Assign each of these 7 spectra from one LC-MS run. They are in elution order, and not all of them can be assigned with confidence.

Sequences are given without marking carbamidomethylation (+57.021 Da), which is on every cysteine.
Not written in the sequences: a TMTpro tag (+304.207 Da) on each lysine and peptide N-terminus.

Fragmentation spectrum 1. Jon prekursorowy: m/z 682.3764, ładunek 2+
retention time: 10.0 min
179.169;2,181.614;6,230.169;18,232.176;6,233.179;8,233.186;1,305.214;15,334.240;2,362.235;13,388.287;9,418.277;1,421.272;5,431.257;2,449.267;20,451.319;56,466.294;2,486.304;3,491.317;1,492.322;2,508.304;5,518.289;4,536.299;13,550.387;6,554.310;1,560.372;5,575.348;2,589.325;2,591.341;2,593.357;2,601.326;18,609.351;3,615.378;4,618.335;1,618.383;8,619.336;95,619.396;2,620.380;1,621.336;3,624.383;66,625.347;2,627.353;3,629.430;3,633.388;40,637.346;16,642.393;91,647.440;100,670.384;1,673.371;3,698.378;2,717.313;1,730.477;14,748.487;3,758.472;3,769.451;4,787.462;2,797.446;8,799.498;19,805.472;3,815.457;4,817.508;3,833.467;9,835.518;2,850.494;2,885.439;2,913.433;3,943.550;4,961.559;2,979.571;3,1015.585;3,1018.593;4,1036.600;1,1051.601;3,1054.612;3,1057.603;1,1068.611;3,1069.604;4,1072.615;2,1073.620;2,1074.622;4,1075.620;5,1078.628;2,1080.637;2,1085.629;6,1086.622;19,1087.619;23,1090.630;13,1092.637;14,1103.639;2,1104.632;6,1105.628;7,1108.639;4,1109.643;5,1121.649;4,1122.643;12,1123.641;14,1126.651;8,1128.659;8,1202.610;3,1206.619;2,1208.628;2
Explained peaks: y1 +K at 451.319, y2 +V at 550.387, y3 +P at 647.440, b1 +G at 362.235, b2 +S at 449.267, b3 +S at 536.299, b4 +T[+79.9663] at 717.313, b6 +PV at 913.433, y3-H2O at 629.430, y4-H3PO4 at 730.477, y5-H3PO4 at 817.508, b2-H2O at 431.257, b3-H2O at 518.289, b4-H3PO4 at 619.336, b6-H3PO4 at 815.457, a1 at 334.240, a2 at 421.272, a3 at 508.304, a6 at 885.439, p-H3PO4²⁺ at 633.388, p-H2O²⁺ at 673.371, whole tag at 305.214
Plausible peptides: {"GSST[+79.9663]PVK": "95%"}
Monoisotopic mass: 1362.7405 Da
Precursor mass error: -1.7 ppm
Source protein: Dynactin subunit 6 (DCTN6, O00399)
Observed mass: 1362.738 Da
Order not fixed by the main ion series: none

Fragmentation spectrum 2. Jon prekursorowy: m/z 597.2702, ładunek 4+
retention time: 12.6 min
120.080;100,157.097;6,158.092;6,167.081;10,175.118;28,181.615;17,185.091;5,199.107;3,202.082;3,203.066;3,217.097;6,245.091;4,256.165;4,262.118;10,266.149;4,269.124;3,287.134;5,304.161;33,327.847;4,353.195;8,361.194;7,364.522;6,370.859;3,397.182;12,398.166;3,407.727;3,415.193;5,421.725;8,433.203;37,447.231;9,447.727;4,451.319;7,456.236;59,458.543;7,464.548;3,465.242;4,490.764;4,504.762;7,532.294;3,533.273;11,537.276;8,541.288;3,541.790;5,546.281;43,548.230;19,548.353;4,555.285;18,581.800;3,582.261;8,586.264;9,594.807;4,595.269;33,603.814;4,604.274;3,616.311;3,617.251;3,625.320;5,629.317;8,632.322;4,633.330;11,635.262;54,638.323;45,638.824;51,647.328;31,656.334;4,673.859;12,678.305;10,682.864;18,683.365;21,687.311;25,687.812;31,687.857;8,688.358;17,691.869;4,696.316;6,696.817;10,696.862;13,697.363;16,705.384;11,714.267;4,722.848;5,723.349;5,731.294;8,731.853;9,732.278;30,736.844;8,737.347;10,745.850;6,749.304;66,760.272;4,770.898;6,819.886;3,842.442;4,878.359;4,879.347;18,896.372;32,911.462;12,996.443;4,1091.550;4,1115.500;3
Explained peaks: y1 +R at 175.118, y2 +E at 304.161, y3 +E at 433.203, y4 +D at 548.230, y5 +S at 635.262, y6 +N at 749.304, y7 +F at 896.372, b3 +ERD at 705.384, b3²⁺ at 353.195, b4 +H at 842.442, b4²⁺ at 421.725, b7²⁺ +S[+79.9663]PT at 604.274, b9²⁺ +PS at 696.316, b9³⁺ at 464.548, b10²⁺ +V at 745.850, y1-NH3 at 158.092, y2-NH3 at 287.134, y3-H2O at 415.193, y5-H2O at 617.251, y6-H2O at 731.294, y6-NH3 at 732.278, y7-H2O at 878.359, y7-NH3 at 879.347, b3-NH3 at 688.358, b5-H3PO4 at 911.462, b5-H3PO4²⁺ at 456.236, b6-H3PO4²⁺ at 504.762, b7-H3PO4²⁺ at 555.285, b7-H2O²⁺ at 595.269, b8-H3PO4²⁺ at 603.814, b9-H3PO4²⁺ at 647.328, b9-H2O²⁺ at 687.311, b10-H3PO4²⁺ at 696.862, b10-H2O²⁺ at 736.844, int. PS-CO at 157.097, int. PS-H2O at 167.081, int. PS at 185.091, int. PT at 199.107, int. NS at 202.082, int. SD at 203.066, int. FN at 262.118, Imm-F at 120.080, b9-H2O²⁺ isotope at 687.812, b9²⁺ isotope at 696.817, b10-H3PO4²⁺ isotope at 697.363, b10-H2O²⁺ isotope at 737.347
Plausible peptides: {"ERDHS[+79.9663]PTPSVFNSDEER": "99%"}
Monoisotopic mass: 2385.0559 Da
Precursor mass error: -1.8 ppm
Source protein: Pre-mRNA 3'-end-processing factor FIP1 (FIP1L1, Q6UN15)
Observed mass: 2385.052 Da
Order not fixed by the main ion series: E1-D3, S5-T7, P8-S9

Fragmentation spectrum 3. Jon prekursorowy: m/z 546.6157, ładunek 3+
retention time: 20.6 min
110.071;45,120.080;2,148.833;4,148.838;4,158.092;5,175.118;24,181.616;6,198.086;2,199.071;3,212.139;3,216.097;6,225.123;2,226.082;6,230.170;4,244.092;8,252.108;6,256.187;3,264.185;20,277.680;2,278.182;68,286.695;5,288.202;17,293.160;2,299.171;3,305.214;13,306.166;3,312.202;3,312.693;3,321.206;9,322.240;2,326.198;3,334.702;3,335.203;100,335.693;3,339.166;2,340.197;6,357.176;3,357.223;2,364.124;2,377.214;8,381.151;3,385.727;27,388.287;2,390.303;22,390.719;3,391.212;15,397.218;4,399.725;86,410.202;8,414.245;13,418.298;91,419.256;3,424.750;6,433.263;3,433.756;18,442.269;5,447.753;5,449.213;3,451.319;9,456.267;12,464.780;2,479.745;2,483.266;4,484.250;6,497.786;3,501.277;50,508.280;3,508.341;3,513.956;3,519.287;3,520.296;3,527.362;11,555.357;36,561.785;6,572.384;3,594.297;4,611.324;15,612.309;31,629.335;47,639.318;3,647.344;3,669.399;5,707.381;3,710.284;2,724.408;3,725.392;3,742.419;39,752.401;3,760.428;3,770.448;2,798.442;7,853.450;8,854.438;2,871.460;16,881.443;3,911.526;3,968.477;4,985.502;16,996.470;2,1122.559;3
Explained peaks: y1 +R at 175.118, y2 +L at 288.202, b1 +L at 418.298, b2 +H at 555.357, b2²⁺ at 278.182, b3 +N at 669.399, b3²⁺ at 335.203, b4 +E at 798.442, b4²⁺ at 399.725, b5 +L at 911.526, b5²⁺ at 456.267, b6²⁺ +Q at 520.296, y1-NH3 at 158.092, y3-H3PO4 at 357.223, y4-H3PO4 at 414.245, y5-H3PO4 at 501.277, y6-H3PO4 at 629.335, y6-NH3 at 710.284, y7-H3PO4 at 742.419, y8-H3PO4 at 871.460, y9-H3PO4 at 985.502, y10-H3PO4 at 1122.559, y10-H3PO4²⁺ at 561.785, b3-H2O²⁺ at 326.198, b4-H2O²⁺ at 390.719, b4-NH3²⁺ at 391.212, b5-NH3²⁺ at 447.753, a1 at 390.303, a2 at 527.362, a4 at 770.448, p-H3PO4³⁺ at 513.956, int. QS-H2O at 198.086, int. QS at 216.097, int. NE-H2O at 226.082, int. NE at 244.092, int. HN at 252.108, int. NEL-H2O at 339.166, int. NEL at 357.176, int. HNE at 381.151, Imm-H at 110.071, whole tag at 305.214
Plausible peptides: {"LHNELQSGS[+79.9663]LR": "95%"}
Monoisotopic mass: 1636.8259 Da
Precursor mass error: -0.4 ppm
Source protein: RRP12-like protein (RRP12, Q5JTH9)
Observed mass: 1636.825 Da
Order not fixed by the main ion series: S7-S9

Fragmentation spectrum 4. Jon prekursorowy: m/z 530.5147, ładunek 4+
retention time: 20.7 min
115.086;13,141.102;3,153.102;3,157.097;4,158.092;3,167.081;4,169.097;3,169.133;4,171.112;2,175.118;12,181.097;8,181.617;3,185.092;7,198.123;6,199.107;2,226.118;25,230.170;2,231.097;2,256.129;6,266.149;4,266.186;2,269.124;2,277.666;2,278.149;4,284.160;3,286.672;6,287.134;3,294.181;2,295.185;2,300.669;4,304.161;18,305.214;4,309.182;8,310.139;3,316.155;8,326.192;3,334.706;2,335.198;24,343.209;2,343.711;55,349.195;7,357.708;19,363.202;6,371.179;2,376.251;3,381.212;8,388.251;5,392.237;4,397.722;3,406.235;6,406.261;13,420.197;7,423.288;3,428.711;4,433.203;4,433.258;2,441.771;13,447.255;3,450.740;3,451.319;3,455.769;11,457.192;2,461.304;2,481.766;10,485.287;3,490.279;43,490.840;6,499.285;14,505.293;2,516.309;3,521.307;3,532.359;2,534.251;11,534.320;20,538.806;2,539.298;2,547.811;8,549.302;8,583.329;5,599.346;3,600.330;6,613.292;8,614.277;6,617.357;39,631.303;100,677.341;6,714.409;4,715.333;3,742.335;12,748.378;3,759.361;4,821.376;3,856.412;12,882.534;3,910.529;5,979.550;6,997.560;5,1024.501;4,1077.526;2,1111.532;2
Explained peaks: y1 +R at 175.118, y2 +E at 304.161, y3 +E at 433.203, y4 +T at 534.251, y5 +P at 631.303, y5²⁺ at 316.155, y6 +Q at 759.361, y7 +P at 856.412, y7²⁺ at 428.711, y9 +PA at 1024.501, y10 +S at 1111.532, b1 +T at 406.261, b2 +Q at 534.320, b3 +T[+79.9663] at 715.333, y1-NH3 at 158.092, y2-NH3 at 287.134, y5-H2O at 613.292, y5-NH3 at 614.277, y6-NH3 at 742.335, y6-H2O²⁺ at 371.179, y7-NH3²⁺ at 420.197, b2-H2O at 516.309, b3-H3PO4 at 617.357, b4-H3PO4 at 714.409, b6-H3PO4 at 910.529, b7-H3PO4 at 997.560, b7-H2O at 1077.526, int. SPA at 256.129, int. PAP at 266.149, int. PVS at 284.160, int. PPV at 294.181, int. PPVS at 381.212, int. PTEE at 457.192, int. PPVSPA at 549.302, whole tag at 305.214
Plausible peptides: {"TQT[+79.9663]PPVSPAPQPTEER": "99%"}
Monoisotopic mass: 2118.0319 Da
Precursor mass error: -1.0 ppm
Source protein: Src substrate cortactin (CTTN, Q14247)
Observed mass: 2118.030 Da
Order not fixed by the main ion series: P4-V6, P8-A9

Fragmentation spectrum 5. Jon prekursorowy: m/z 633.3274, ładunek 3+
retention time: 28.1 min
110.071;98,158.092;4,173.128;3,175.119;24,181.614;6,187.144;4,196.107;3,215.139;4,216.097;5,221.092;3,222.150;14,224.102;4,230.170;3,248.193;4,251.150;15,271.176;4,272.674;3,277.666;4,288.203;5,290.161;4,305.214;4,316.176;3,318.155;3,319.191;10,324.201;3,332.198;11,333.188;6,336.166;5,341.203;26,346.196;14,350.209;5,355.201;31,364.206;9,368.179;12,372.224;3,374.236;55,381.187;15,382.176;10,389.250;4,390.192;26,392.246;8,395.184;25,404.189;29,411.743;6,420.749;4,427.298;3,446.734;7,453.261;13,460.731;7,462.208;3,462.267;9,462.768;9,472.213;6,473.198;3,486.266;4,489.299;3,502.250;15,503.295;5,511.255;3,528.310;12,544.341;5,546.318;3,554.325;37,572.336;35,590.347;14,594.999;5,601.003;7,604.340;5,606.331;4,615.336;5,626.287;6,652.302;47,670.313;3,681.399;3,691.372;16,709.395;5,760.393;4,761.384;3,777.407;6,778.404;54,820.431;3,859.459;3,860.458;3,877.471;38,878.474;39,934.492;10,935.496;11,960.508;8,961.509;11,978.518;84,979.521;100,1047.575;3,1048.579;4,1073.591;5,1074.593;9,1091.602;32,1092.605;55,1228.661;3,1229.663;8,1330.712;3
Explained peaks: y1 +R at 175.119, y2 +L at 288.203, y3 +T at 389.250, y4 +N at 503.295, y5 +T at 604.340, y6 +S at 691.372, y7 +S at 778.404, y8 +V at 877.471, y9 +T at 978.518, y10 +L at 1091.602, y11 +H at 1228.661, b1 +S[+79.9663] at 472.213, b3 +PT at 670.313, b4²⁺ +H at 404.189, b5²⁺ +L at 460.731, b6²⁺ +T at 511.255, y1-NH3 at 158.092, y2-NH3 at 271.176, y3-NH3 at 372.224, y4-NH3 at 486.266, y7-H2O at 760.393, y7-NH3 at 761.384, y8-H2O at 859.459, y9-H2O at 960.508, y10-H2O at 1073.591, b3-H3PO4 at 572.336, b3-H2O at 652.302, b4-H3PO4 at 709.395, b4-H3PO4²⁺ at 355.201, b4-H2O²⁺ at 395.184, b5-H3PO4²⁺ at 411.743, b6-H3PO4²⁺ at 462.267, b6-H2O²⁺ at 502.250, int. LT-CO at 187.144, int. LT at 215.139, int. TN at 216.097, int. HL at 251.150, int. PTH-H2O at 318.155, int. PTH at 336.166, Imm-H at 110.071, whole tag at 305.214, b6-H3PO4²⁺ isotope at 462.768, y8-H2O isotope at 860.458, y8 isotope at 878.474, y9 isotope at 979.521
Plausible peptides: {"S[+79.9663]PTHLTVSSTNTLR": "98%"}
Monoisotopic mass: 1896.9631 Da
Precursor mass error: -1.4 ppm
Source protein: Probable JmjC domain-containing histone demethylation protein 2C (JMJD1C, Q15652)
Observed mass: 1896.960 Da
Order not fixed by the main ion series: P2-T3

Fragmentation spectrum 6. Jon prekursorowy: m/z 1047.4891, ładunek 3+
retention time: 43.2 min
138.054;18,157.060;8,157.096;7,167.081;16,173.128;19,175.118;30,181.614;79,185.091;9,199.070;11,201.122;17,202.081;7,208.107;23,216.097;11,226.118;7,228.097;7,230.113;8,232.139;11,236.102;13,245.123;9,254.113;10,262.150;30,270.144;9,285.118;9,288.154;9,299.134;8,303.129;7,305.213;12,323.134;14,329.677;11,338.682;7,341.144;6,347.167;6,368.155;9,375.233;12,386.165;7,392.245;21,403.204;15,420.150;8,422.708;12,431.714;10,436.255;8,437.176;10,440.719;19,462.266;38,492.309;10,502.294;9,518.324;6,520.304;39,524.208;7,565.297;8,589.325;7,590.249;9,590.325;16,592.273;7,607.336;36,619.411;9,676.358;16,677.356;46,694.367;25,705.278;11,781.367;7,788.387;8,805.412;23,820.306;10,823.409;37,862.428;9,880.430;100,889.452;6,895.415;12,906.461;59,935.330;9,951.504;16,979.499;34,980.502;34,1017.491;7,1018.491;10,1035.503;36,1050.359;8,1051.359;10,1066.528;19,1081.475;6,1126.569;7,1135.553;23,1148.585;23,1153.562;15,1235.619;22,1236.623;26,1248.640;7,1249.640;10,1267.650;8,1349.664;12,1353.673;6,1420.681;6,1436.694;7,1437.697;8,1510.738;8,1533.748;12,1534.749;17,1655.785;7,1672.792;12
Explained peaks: y1 +R at 175.118, y2 +S at 262.150, y3 +L at 375.233, y4 +S at 462.266, y5 +Q at 590.325, y6 +S at 677.356, y7 +Q at 805.412, y8 +T at 906.461, y9 +E at 1035.503, y10 +L at 1148.585, y11 +S at 1235.619, y12 +N at 1349.664, y13 +S at 1436.694, y14 +P at 1533.748, y20²⁺ at 1081.475, b1 +S at 392.245, b2 +Q at 520.304, b3 +S at 607.336, b4 +S at 694.367, b5 +E at 823.409, b6 +G at 880.430, b7 +V at 979.499, b8 +S at 1066.528, b9 +S at 1153.562, b11 +LS at 1353.673, y2-NH3 at 245.123, y7-NH3 at 788.387, y9-H2O at 1017.491, b2-H2O at 502.294, b3-H2O at 589.325, b4-H2O at 676.358, b6-H2O at 862.428, b9-H2O at 1135.553, b10-H2O at 1248.640, a2 at 492.309, a7 at 951.504, int. GV at 157.096, int. PS-H2O at 167.081, int. SL-CO at 173.128, int. PS at 185.091, int. SL at 201.122, int. SN at 202.081, int. QS at 216.097, int. TQ at 230.113, int. SSL-H2O at 270.144, int. QSS-H2O at 285.118, int. SSL at 288.154, int. PSN at 299.134, int. QSS at 303.129, int. PSNS at 386.165, whole tag at 305.213, b7 isotope at 980.502, y11 isotope at 1236.623, b10-H2O isotope at 1249.640, y13 isotope at 1437.697, y14 isotope at 1534.749
Plausible peptides: {"SQSSEGVSSLSSS[+79.9663]PSNSLETQSQSLSR": "75%", "SQSSEGVSSLSS[+79.9663]SPSNSLETQSQSLSR": "20%"}
Source protein: Ubiquitin conjugation factor E4 B (UBE4B, O95155)
Observed mass: 3139.445 Da

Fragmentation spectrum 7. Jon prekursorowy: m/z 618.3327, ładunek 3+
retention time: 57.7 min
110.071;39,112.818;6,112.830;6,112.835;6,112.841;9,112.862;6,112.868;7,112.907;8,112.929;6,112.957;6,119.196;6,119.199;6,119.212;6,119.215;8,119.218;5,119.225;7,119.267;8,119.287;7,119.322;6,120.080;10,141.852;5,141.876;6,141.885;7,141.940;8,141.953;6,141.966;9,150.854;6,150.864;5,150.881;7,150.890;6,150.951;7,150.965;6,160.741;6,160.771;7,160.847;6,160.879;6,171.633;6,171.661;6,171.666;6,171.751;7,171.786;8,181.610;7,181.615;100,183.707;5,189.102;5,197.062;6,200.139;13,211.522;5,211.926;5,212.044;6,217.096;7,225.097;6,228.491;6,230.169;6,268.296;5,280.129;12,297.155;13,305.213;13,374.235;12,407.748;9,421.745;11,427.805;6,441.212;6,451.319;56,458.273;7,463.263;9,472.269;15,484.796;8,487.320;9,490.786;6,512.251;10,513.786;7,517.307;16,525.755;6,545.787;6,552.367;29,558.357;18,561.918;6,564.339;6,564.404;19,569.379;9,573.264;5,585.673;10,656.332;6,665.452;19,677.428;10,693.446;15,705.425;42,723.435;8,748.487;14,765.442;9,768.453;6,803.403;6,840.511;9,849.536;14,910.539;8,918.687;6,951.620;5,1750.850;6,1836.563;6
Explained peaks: y1 +K at 451.319, y2 +T at 552.367, y3 +L at 665.452, b3 +S[+79.9663]LA at 656.332, b4 +F at 803.403, y4-CH4SO at 748.487, y5-CH4SO at 849.536, b2-H3PO4 at 487.320, b3-H3PO4 at 558.357, b4-H3PO4 at 705.425, b5-H3PO4²⁺ at 421.745, b6-H3PO4²⁺ at 472.269, b6-H2O²⁺ at 512.251, b7-H3PO4²⁺ at 545.787, p-H3PO4³⁺ at 585.673, Imm-H at 110.071, Imm-F at 120.080, whole tag at 305.213
Plausible peptides: {"S[+79.9663]LAFHTM[+15.9949]LTK": "99%"}
Monoisotopic mass: 1851.9815 Da
Precursor mass error: -2.8 ppm
Source protein: Ventricular zone-expressed PH domain-containing protein homolog 1 (VEPH1, Q14D04)
Observed mass: 1851.976 Da
Order not fixed by the main ion series: S1-A3, H5-M7

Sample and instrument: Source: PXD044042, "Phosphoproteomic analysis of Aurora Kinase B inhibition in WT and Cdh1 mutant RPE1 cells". Origin (species): Homo sapiens. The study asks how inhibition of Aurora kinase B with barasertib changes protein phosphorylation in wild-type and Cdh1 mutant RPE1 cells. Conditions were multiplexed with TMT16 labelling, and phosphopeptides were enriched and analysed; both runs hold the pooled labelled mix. The sample: strain: RPE1; material: cells; tmt mix: wild type and Cdh1 mutant, barasertib and untreated. Protease for the digest: trypsin. Instrument and fragmentation method: Orbitrap Eclipse, HCD.